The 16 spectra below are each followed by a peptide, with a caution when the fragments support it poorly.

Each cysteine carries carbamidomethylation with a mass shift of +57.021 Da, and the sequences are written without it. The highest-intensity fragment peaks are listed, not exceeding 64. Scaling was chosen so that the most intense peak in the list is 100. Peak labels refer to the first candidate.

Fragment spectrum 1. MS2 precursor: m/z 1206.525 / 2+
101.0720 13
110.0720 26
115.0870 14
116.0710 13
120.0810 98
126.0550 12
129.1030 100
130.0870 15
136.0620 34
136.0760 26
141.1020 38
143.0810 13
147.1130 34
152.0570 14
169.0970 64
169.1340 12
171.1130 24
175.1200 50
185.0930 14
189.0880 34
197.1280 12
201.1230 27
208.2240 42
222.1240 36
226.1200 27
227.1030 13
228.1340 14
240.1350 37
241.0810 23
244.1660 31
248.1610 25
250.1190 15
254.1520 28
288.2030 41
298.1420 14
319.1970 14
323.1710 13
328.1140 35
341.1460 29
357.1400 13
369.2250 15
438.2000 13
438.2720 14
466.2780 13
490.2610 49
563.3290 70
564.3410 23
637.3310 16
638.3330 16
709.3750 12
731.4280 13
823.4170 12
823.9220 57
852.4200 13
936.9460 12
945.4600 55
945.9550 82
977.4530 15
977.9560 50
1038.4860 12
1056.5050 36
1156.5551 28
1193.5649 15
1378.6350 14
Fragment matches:
101.0720  immonium Q
110.0720  immonium H
120.0810  immonium F
129.1030  y(1)-H2O
130.0870  y(1)-NH3
147.1130  y(1)
189.0880  b(2)
248.1610  y(2)
319.1970  y(3)
490.2610  y(5)
637.3310  y(6)
638.3330  y(6) isotope
852.4200  y(9)
977.4530  y(19)++
977.9560  y(19)++ isotope
1038.4860  y(11)-H2O
1056.5050  y(11)
1193.5649  y(12)
1378.6350  y(14)
Peptide: STST[Phospho]PPSM[Oxidation]FGQHGFGSAFGNATK as its M+2 isotope, probability 0.40 or STS[Phospho]TPPSM[Oxidation]FGQHGFGSAFGNATK as its M+2 isotope, probability 0.25 or S[Phospho]TSTPPSM[Oxidation]FGQHGFGSAFGNATK as its M+2 isotope, probability 0.20 or other, probability 0.15
The fragments leave the site open.

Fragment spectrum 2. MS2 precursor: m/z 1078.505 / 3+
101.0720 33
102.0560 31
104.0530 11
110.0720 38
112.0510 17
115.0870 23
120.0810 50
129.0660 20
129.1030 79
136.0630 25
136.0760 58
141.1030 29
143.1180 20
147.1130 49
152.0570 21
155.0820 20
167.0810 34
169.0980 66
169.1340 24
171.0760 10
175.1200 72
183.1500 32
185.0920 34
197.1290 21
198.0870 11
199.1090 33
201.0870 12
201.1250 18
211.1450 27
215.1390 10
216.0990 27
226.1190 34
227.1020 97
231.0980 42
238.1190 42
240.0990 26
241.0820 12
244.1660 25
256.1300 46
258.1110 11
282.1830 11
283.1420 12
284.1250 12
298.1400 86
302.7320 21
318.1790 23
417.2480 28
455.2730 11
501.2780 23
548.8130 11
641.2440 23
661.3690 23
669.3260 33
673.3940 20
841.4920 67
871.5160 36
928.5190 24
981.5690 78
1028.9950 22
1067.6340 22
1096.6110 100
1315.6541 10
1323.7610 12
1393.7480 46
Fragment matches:
101.0720  immonium Q
102.0560  immonium E
110.0720  immonium H
136.0760  immonium Y
143.1180  a(2)
175.1200  y(1)
198.0870  internal GSA-H2O
216.0990  internal GSA
226.1190  internal PAG
238.1190  internal PAS-H2O
256.1300  internal PAS
283.1420  internal PAGG
298.1400  internal PEA
548.8130  y(12)++
673.3940  y(7)
841.4920  y(9)
928.5190  y(10)
1096.6110  y(12)
1393.7480  y(15)
Peptide: GLELHAT[Phospho]GGSASQEQYEPEAPASPAGGISALR as its M+2 isotope, probability 0.20 or GLELHATGGS[Phospho]ASQEQYEPEAPASPAGGISALR as its M+2 isotope, probability 0.15 or GLELHATGGSAS[Phospho]QEQYEPEAPASPAGGISALR as its M+2 isotope, probability 0.10 or GLELHATGGSASQEQY[Phospho]EPEAPASPAGGISALR as its M+2 isotope, probability 0.10 or other, probability 0.45
The fragments leave the site open.

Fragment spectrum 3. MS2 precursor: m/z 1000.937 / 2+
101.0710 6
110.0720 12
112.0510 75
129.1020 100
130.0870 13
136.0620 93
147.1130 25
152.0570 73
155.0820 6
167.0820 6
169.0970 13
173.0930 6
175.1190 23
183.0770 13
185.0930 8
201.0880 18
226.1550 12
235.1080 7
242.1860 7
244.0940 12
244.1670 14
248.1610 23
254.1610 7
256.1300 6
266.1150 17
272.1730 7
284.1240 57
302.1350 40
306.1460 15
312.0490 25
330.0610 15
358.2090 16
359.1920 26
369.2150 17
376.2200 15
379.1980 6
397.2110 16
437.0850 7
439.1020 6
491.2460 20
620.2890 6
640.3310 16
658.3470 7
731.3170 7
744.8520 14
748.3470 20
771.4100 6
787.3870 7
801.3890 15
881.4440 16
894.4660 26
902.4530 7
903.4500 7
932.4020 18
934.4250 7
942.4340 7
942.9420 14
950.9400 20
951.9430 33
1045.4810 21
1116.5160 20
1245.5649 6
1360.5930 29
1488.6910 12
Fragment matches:
101.0710  immonium Q
129.1020  y(1)-H2O
130.0870  y(1)-NH3
147.1130  y(1)
173.0930  a(2)
183.0770  b(2)-H2O
201.0880  b(2)
242.1860  internal LK
244.0940  internal DQ
248.1610  y(2)
284.1240  b(3)-H2O
302.1350  b(3)
358.2090  y(3)-H2O
359.1920  y(3)-NH3
376.2200  y(3)
397.2110  b(4)-H2O
491.2460  y(4)
620.2890  y(5)
640.3310  b(6)-H2O
658.3470  b(6)
731.3170  y(6)-NH3
744.8520  y(13)-H3PO4++
748.3470  y(6)
787.3870  b(7)
801.3890  y(14)-H3PO4++
932.4020  y(8)-H3PO4
951.9430  precursor-H3PO4++
1045.4810  y(9)-H3PO4
1116.5160  y(10)-H3PO4
1245.5649  y(11)-H3PO4
1360.5930  y(12)-H3PO4
1488.6910  y(13)-H3PO4
Peptide: EATLKDEALS[Phospho]DQEDQTK, probability 0.99

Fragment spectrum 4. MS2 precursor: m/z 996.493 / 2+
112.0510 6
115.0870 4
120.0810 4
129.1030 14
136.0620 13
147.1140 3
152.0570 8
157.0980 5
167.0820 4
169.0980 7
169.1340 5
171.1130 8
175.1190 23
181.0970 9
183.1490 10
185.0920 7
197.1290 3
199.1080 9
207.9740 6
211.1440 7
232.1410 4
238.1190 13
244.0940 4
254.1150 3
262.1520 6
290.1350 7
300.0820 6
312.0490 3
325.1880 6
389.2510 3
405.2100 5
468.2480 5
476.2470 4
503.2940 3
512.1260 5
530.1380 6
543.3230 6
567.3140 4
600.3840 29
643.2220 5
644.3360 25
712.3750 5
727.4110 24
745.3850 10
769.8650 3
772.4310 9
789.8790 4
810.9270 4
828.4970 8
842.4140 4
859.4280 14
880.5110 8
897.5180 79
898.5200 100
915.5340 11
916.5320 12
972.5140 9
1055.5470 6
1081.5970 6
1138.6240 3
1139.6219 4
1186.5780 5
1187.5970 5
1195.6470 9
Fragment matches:
175.1190  y(1)
185.0920  b(2)-H2O
262.1520  y(2)
290.1350  b(3)
543.3230  y(5)
727.4110  y(7)
842.4140  y(18)-NH3++
1081.5970  y(11)
1138.6240  y(12)
1139.6219  y(12) isotope
1195.6470  y(13)
Peptide: TTSPAS[Phospho]GLGGPGSIPSPAISR as its M+2 isotope, probability 0.70 or T[Phospho]TSPASGLGGPGSIPSPAISR as its M+2 isotope, probability 0.10 or TT[Phospho]SPASGLGGPGSIPSPAISR as its M+2 isotope, probability 0.05 or other, probability 0.15
The fragments leave the site open.

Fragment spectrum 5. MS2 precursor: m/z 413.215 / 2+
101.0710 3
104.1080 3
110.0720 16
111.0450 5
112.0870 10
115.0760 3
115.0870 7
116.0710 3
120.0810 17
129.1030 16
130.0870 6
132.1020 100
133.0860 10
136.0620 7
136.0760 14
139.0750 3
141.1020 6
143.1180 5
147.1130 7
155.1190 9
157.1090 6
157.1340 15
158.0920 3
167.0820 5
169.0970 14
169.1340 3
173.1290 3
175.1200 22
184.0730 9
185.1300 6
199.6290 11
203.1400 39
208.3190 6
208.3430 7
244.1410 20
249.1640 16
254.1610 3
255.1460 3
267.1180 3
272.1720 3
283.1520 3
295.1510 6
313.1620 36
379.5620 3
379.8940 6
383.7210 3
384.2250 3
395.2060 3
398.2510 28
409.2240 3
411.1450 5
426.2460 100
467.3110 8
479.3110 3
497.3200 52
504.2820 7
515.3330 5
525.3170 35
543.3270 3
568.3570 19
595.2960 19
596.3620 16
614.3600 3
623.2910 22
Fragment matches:
112.0870  immonium R-NH3
132.1020  y(1)
185.1300  y(2)-H2O
203.1400  y(2)
244.1410  b(2)
313.1620  b(3)-H3PO4
411.1450  b(3)
426.2460  b(4)-H3PO4
525.3170  b(5)-H3PO4
595.2960  a(5)
596.3620  b(6)-H3PO4
623.2910  b(5)
Peptide: RSS[Phospho]IVAL, probability 0.95

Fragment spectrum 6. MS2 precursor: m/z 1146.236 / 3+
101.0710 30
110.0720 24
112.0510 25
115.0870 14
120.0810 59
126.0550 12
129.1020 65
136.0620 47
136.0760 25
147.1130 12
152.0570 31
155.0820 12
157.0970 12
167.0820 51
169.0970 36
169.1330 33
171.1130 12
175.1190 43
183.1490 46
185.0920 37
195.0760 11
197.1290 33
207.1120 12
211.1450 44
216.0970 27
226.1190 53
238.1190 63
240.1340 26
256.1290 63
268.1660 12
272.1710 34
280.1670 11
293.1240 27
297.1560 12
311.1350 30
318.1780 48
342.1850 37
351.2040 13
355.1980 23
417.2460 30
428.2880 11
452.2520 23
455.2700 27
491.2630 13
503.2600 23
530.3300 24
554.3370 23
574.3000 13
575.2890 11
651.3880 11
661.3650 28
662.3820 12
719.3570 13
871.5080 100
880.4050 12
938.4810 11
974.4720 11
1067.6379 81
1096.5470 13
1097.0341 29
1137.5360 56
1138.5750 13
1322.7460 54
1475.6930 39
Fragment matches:
129.1020  y(1)-H2O
136.0760  immonium Y
147.1130  y(1)
211.1450  b(2)-NH3
238.1190  internal PSA-H2O
256.1290  internal PSA
268.1660  internal APV
318.1780  y(3)
342.1850  internal PIM
355.1980  internal SAPV
417.2460  y(4)
452.2520  internal PSAPV
455.2700  internal PIML
530.3300  y(5)
554.3370  internal PIMLV
651.3880  internal PVPIML
661.3650  y(6)
719.3570  b(7)
871.5080  y(8)
974.4720  b(10)
1067.6379  y(10)
1137.5360  b(11)
1322.7460  y(13)
Peptide: VKESTSSPSAYPGSS[Phospho]PLAATNPSAPVPIMLVGNK as its M+2 isotope, probability 0.65 or VKESTSSPSAYPGS[Phospho]SPLAATNPSAPVPIMLVGNK as its M+2 isotope, probability 0.15 or VKESTSSPSAYPGSSPLAAT[Phospho]NPSAPVPIMLVGNK as its M+2 isotope, probability 0.05 or other, probability 0.15
The fragments leave the site open.

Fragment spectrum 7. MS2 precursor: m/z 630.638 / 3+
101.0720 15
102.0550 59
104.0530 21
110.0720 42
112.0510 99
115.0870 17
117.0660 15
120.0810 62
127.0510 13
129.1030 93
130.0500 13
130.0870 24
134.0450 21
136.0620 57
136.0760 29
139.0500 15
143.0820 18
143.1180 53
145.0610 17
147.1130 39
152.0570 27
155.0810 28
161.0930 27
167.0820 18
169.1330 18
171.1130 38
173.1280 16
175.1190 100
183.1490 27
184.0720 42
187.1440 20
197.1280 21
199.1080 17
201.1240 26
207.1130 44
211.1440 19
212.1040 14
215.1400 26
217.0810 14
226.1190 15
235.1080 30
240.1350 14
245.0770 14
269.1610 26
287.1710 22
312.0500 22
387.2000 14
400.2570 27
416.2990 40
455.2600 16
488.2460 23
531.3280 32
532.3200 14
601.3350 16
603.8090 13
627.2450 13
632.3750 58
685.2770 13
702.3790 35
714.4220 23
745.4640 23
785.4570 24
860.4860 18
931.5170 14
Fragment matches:
117.0660  a(2)
120.0810  immonium F
127.0510  b(2)-H2O
129.1030  y(1)-H2O
130.0870  y(1)-NH3
145.0610  b(2)
147.1130  y(1)
184.0720  b(3)-H2O
400.2570  y(4)
714.4220  y(8)
785.4570  y(9)
Peptide: GSGIS[Phospho]FSSGDKAGSGIGPVK as its M+2 isotope, probability 0.25 or GSGISFS[Phospho]SGDKAGSGIGPVK as its M+2 isotope, probability 0.25 or GS[Phospho]GISFSSGDKAGSGIGPVK as its M+2 isotope, probability 0.15 or GSGISFSS[Phospho]GDKAGSGIGPVK as its M+2 isotope, probability 0.15 or other, probability 0.20
The fragments leave the site open.

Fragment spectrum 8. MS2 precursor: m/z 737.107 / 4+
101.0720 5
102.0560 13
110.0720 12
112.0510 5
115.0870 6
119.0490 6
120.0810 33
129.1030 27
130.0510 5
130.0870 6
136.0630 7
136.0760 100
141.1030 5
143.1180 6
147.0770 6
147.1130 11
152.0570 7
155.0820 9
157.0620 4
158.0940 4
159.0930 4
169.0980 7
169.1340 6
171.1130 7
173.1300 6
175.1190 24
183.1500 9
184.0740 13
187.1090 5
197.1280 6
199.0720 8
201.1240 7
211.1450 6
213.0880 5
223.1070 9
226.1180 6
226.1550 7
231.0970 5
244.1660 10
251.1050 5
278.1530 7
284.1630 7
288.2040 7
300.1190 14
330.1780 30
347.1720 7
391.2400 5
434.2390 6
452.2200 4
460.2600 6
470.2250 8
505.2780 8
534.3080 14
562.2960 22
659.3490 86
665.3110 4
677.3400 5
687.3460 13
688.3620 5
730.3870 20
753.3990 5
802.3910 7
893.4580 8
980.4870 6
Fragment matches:
102.0560  immonium E
136.0760  immonium Y
141.1030  internal AP-CO
143.1180  a(2)
155.0820  internal PG
158.0940  y(1)-NH3
169.0980  internal AP
169.1340  internal PV-CO
171.1130  b(2)
173.1300  internal SL-CO
175.1190  y(1)
187.1090  internal VS
197.1280  internal PV
201.1240  internal SL
213.0880  internal TE-H2O
223.1070  internal YS-CO
226.1180  internal APG
231.0970  internal TE
244.1660  a(3)
251.1050  internal YS
284.1630  internal PVS
330.1780  y(7)++
434.2390  y(4)
460.2600  b(9)-H3PO4++
470.2250  b(5)-H3PO4
505.2780  y(5)
562.2960  y(6)
659.3490  y(7)
677.3400  b(13)-H2O++
730.3870  y(8)
802.3910  b(15)-H2O++
893.4580  y(9)
980.4870  y(10)
Peptide: LGTDT[Phospho]PPVRPVSAYSLTESYAPGAGTTR as its M+1 isotope, probability 0.50 or LGT[Phospho]DTPPVRPVSAYSLTESYAPGAGTTR as its M+1 isotope, probability 0.10 or LGTDTPPVRPVS[Phospho]AYSLTESYAPGAGTTR as its M+1 isotope, probability 0.10 or LGTDTPPVRPVSAYS[Phospho]LTESYAPGAGTTR as its M+1 isotope, probability 0.10 or other, probability 0.20
The fragments leave the site open.

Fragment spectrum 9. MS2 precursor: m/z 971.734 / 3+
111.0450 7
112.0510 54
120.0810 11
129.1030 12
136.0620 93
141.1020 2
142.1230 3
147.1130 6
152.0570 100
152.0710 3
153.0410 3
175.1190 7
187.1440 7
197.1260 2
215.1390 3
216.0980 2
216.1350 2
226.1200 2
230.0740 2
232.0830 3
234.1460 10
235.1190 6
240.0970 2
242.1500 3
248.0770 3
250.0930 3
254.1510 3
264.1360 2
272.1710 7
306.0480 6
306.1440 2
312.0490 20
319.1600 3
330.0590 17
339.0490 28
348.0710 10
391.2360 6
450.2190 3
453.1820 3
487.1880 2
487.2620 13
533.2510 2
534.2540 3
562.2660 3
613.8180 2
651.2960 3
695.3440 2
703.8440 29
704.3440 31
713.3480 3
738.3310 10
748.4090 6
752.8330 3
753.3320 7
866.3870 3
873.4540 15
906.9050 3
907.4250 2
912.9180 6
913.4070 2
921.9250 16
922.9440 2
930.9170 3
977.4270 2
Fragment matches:
120.0810  immonium F
129.1030  y(1)-H2O
147.1130  y(1)
187.1440  a(2)
197.1260  b(2)-H2O
215.1390  b(2)
216.1350  y(2)-H2O
234.1460  y(2)
254.1510  b(3)-H2O
450.2190  y(4)
651.2960  y(6)
738.3310  y(7)
866.3870  y(8)
977.4270  y(9)-NH3
Peptide: LTGFM[Oxidation]GGS[Phospho]QNKNDNDNQQQSSNSESK as its M+2 isotope, probability 0.70 or LT[Phospho]GFM[Oxidation]GGSQNKNDNDNQQQSSNSESK as its M+2 isotope, probability 0.10 or other, probability 0.20
The fragments leave the site open.

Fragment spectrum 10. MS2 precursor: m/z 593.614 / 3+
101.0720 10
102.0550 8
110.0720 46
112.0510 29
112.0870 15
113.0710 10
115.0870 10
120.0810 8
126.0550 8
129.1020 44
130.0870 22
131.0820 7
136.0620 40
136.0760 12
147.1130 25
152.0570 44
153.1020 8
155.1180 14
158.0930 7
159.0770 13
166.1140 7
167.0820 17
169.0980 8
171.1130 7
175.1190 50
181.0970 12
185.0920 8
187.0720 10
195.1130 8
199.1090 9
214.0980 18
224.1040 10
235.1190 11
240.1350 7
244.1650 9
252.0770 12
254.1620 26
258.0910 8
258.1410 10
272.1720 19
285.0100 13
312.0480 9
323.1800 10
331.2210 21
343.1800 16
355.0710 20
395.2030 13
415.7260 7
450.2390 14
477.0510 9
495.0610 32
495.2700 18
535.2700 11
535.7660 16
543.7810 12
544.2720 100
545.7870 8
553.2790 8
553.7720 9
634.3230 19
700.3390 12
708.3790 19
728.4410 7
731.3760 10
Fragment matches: none
Peptide: none found

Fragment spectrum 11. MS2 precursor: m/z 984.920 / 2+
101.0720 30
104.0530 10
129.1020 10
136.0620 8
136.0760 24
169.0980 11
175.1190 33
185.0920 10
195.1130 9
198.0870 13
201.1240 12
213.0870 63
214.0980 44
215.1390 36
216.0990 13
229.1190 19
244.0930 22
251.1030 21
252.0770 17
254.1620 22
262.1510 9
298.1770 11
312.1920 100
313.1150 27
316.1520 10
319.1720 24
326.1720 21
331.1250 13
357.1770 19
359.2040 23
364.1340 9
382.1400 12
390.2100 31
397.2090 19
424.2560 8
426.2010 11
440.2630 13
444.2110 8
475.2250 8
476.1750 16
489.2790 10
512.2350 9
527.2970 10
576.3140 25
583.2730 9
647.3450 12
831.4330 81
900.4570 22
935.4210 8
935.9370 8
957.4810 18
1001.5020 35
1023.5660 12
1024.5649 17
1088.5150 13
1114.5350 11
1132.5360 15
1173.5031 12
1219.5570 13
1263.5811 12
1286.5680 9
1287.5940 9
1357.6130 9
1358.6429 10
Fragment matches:
101.0720  immonium Q
104.0530  immonium M
136.0760  immonium Y
175.1190  y(1)
198.0870  internal AGS-H2O
201.1240  a(2)
216.0990  internal AGS
229.1190  b(2)
262.1510  y(2)
313.1150  internal DQS-H2O
319.1720  y(3)
331.1250  internal DQS
357.1770  b(3)
364.1340  internal MMT
390.2100  y(4)
426.2010  b(4)-H2O
444.2110  b(4)
489.2790  y(5)
576.3140  y(6)
647.3450  y(7)
831.4330  y(9)
900.4570  y(10)-H3PO4
935.4210  precursor-H3PO4++
1001.5020  y(11)-H3PO4
1132.5360  y(12)-H3PO4
1263.5811  y(13)-H3PO4
Peptide: IDQSYMMTS[Phospho]PSASVAGSR as its M+1 isotope, probability 0.95

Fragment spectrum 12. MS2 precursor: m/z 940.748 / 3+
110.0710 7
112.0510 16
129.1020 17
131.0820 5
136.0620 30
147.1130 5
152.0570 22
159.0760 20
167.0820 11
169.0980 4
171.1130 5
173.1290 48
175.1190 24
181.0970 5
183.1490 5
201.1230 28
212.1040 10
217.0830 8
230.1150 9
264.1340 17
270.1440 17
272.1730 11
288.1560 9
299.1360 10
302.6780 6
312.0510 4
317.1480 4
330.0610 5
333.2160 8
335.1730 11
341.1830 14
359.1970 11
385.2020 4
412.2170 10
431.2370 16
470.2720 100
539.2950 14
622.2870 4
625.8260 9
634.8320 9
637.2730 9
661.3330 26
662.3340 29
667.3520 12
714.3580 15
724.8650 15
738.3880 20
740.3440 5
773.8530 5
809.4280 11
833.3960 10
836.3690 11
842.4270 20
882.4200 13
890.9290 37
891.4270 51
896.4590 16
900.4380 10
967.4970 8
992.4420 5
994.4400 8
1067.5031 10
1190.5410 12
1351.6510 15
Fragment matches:
131.0820  internal SA-CO
159.0760  internal SA
169.0980  internal PA
173.1290  a(2)
175.1190  y(1)
201.1230  b(2)
212.1040  internal SAA-H2O
217.0830  internal ES
230.1150  internal SAA
270.1440  b(3)-H2O
288.1560  b(3)
317.1480  internal SAAS
341.1830  b(4)-H2O
359.1970  b(4)
412.2170  b(5)-H2O
470.2720  y(4)
539.2950  y(5)-H3PO4
637.2730  y(5)
667.3520  y(6)-H3PO4
724.8650  y(15)-H3PO4++
738.3880  y(7)-H3PO4
773.8530  y(15)++
809.4280  y(8)-H3PO4
836.3690  y(7)
896.4590  y(9)-H3PO4
967.4970  y(10)-H3PO4
992.4420  b(11)
994.4400  y(9)
1351.6510  y(14)-H3PO4
Peptide: SISAASAESSTIS[Phospho]PPASEASAAQS[Phospho]PPTR as its M+2 isotope, probability 0.70 or SISAASAES[Phospho]STISPPASEASAAQS[Phospho]PPTR as its M+2 isotope, probability 0.10 or SISAAS[Phospho]AESSTISPPASEASAAQS[Phospho]PPTR as its M+2 isotope, probability 0.05 or SISAASAESS[Phospho]TISPPASEASAAQS[Phospho]PPTR as its M+2 isotope, probability 0.05
The fragments leave the site open.

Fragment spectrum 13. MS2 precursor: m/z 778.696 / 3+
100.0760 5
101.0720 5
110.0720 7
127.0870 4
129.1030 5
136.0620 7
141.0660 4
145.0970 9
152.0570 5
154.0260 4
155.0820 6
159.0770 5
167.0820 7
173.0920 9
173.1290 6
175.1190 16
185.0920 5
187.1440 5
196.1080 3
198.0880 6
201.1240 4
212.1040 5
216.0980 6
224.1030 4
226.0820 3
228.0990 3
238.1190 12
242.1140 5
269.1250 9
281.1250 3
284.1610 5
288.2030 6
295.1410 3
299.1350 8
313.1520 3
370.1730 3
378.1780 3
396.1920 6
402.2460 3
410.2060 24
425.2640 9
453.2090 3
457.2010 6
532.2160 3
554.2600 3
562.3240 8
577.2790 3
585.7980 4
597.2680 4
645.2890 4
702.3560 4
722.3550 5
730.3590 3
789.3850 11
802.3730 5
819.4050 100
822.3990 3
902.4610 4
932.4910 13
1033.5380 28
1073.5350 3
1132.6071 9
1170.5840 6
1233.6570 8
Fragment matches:
101.0720  immonium Q
110.0720  immonium H
141.0660  internal TG-H2O
145.0970  a(2)
155.0820  b(2)-H2O
159.0770  internal TG
173.0920  b(2)
173.1290  internal TV-CO
175.1190  y(1)
198.0880  internal SQ-H2O
201.1240  internal TV
216.0980  internal SQ
288.2030  y(2)
313.1520  b(4)-H2O
410.2060  y(6)++
425.2640  y(3)
562.3240  y(4)
722.3550  y(5)
802.3730  y(6)-NH3
819.4050  y(6)
902.4610  y(17)-H3PO4++
932.4910  y(7)
1033.5380  y(8)
1132.6071  y(9)
1233.6570  y(10)
Peptide: ATTGTGT[Phospho]GSASQTVTIPCHHIR as its M+1 isotope, probability 0.25 or ATTGTGTGSAS[Phospho]QTVTIPCHHIR as its M+1 isotope, probability 0.25 or ATTGTGTGS[Phospho]ASQTVTIPCHHIR as its M+1 isotope, probability 0.25 or ATT[Phospho]GTGTGSASQTVTIPCHHIR as its M+1 isotope, probability 0.10 or other, probability 0.15
The fragments leave the site open.

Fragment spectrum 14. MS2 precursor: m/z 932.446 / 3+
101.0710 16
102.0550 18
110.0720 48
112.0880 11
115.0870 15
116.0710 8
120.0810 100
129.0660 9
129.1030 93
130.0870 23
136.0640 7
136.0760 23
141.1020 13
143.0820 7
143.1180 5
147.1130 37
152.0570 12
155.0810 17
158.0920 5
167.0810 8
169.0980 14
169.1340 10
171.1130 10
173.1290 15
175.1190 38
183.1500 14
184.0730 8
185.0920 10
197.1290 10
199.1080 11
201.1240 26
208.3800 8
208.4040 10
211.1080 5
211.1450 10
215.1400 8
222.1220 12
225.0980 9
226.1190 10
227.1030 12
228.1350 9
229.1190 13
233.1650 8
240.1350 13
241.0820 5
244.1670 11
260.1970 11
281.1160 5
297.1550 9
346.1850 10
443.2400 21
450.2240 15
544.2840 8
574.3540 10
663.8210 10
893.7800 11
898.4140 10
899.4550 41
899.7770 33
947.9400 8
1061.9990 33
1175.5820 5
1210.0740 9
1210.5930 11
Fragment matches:
102.0550  immonium E
110.0720  immonium H
112.0880  immonium R-NH3
120.0810  immonium F
129.1030  y(1)-H2O
130.0870  y(1)-NH3
136.0760  immonium Y
147.1130  y(1)
260.1970  y(2)
450.2240  b(4)-H3PO4
574.3540  y(5)
663.8210  b(11)-H3PO4++
898.4140  b(15)-H3PO4++
899.4550  precursor-H3PO4+++
947.9400  b(16)-H3PO4++
1061.9990  b(18)-H3PO4++
1175.5820  b(20)-H3PO4++
Peptide: RSHS[Phospho]FSYPRPEPENEVLDINSIK as its M+1 isotope, probability 0.40 or RS[Phospho]HSFSYPRPEPENEVLDINSIK as its M+1 isotope, probability 0.35 or RSHSFS[Phospho]YPRPEPENEVLDINSIK as its M+1 isotope, probability 0.15
The fragments leave the site open.

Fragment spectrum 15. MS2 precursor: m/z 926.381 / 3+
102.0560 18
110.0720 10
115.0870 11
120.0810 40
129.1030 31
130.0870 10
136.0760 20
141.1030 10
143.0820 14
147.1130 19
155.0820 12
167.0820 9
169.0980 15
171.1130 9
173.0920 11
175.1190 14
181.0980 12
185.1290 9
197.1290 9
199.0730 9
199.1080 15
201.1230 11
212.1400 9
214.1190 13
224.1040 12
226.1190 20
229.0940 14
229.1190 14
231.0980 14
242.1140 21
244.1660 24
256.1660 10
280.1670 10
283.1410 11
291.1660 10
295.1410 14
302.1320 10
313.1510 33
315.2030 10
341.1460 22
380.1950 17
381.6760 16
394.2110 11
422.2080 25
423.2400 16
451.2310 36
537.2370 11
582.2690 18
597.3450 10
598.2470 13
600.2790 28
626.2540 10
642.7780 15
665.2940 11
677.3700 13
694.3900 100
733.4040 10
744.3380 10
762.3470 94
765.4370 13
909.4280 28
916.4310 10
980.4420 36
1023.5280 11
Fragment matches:
102.0560  immonium E
120.0810  immonium F
129.1030  y(1)-H2O
130.0870  y(1)-NH3
147.1130  y(1)
226.1190  internal PGA
291.1660  y(3)
341.1460  internal PGAD
381.6760  y(8)++
422.2080  y(4)
537.2370  y(5)
626.2540  b(7)-H2O
665.2940  y(7)
744.3380  y(8)-H2O
762.3470  y(8)
909.4280  y(9)
980.4420  y(10)
Peptide: GGSNNDVN[Deamidated]NVEVES[Phospho]ATEAFPGADMGSK, probability 0.25 or GGSNNDVNN[Deamidated]VEVES[Phospho]ATEAFPGADMGSK, probability 0.25 or GGSNNDVNNVEVES[Phospho]ATEAFPGADMGSK as its M+1 isotope, probability 0.15 or GGS[Phospho]NNDVNNVEVESATEAFPGADMGSK as its M+1 isotope, probability 0.10 or other, probability 0.25

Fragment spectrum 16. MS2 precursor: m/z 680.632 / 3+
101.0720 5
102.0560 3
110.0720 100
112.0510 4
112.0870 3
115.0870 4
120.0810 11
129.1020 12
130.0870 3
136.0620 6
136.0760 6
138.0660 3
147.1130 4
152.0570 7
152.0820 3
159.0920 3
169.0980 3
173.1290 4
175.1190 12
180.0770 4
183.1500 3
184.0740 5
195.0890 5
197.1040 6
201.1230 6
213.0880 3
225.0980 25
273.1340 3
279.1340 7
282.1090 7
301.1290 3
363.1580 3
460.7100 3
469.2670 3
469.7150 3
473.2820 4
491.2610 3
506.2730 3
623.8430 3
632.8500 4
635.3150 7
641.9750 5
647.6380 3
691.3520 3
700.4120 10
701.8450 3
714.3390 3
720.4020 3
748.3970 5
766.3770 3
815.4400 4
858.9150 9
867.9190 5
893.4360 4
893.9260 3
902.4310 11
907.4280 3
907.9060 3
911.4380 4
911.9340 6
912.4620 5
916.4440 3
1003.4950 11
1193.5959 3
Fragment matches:
101.0720  immonium Q
110.0720  immonium H
112.0870  immonium R-NH3
136.0760  immonium Y
159.0920  immonium W
197.1040  a(2)
225.0980  b(2)
279.1340  y(2)
469.7150  b(8)-H3PO4++
647.6380  precursor-H3PO4+++
691.3520  y(5)
701.8450  y(12)-H3PO4++
858.9150  y(14)-H3PO4++
902.4310  y(15)-H3PO4++
907.9060  y(14)++
1003.4950  y(8)
Peptide: HSWQSSRS[Phospho]PSQQQRPY as its M+1 isotope, probability 0.65 or HSWQSS[Phospho]RSPSQQQRPY as its M+1 isotope, probability 0.10 or HSWQS[Phospho]SRSPSQQQRPY as its M+1 isotope, probability 0.10 or other, probability 0.15
The fragments leave the site open.

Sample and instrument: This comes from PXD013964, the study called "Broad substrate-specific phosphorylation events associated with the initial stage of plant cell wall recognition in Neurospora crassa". The biological material was derived from Neurospora crassa. The sample was digested using trypsin. Source instrument: Q Exactive.